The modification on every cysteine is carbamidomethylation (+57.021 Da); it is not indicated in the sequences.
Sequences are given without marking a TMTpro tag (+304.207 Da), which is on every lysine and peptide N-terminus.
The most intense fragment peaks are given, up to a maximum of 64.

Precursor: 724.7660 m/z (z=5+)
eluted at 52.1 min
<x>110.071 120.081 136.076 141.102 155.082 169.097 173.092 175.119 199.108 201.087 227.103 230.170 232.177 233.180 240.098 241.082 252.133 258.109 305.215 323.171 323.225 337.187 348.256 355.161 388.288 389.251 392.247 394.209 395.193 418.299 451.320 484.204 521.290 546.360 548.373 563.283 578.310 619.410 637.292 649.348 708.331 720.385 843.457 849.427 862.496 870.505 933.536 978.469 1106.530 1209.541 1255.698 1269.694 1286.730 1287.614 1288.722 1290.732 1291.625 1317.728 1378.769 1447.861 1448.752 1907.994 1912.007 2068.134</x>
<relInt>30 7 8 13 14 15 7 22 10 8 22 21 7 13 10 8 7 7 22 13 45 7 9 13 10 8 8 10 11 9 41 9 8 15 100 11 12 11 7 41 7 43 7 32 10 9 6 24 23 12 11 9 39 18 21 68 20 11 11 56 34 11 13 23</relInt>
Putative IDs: {"SEGAAEEQPEPAPAPEQEAAAPGPAAGGEAPK": "90%"}
Modifications: only the fixed ones
Molecular formula: C143[13C]14H245N37[15N]4O56
Monoisotopic mass: 3618.7935 Da
Precursor error: +0.0 ppm
Matched intensity: 42%
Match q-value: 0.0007
Taxon: Rattus norvegicus
Precursor neutral mass: 3618.794 Da
Order not fixed by the main ion series: P9-A21, P22-A25, G27-E29
Annotated peaks: 548.373 -> y2 | 720.385 -> b5 | 451.320 -> y1 | 649.348 -> b4 | 849.427 -> b6 | 978.469 -> b7 | 1106.530 -> b8 | 305.215 -> whole tag | 355.161 -> int(EQP) | 323.171 -> int(APGP) | 578.310 -> b3 | 1255.698 -> y11 | 563.283 -> int(PEPAPA) | 619.410 -> y3 | 395.193 -> int(PEPA) | 862.496 -> y6 | 394.209 -> int(PGPAA) | 240.098 -> int(EGA-H2O) | 484.204 -> int(EEQP) | 392.247 -> b1 | 521.290 -> b2 | 258.109 -> int(EGA) | 337.187 -> int(PAPA) | 252.133 -> int(PGP) | 933.536 -> y7

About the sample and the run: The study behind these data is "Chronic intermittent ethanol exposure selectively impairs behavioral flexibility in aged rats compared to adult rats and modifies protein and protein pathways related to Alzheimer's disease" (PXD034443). In terms of species, the sample is from Rattus norvegicus. Sample conditions: material: hippocampus; time: aged (70 weeks old at start); tmt mix: ethanol gavage and water gavage rats; fraction: 4. The proteins had been digested by trypsin. Run on Q Exactive HF.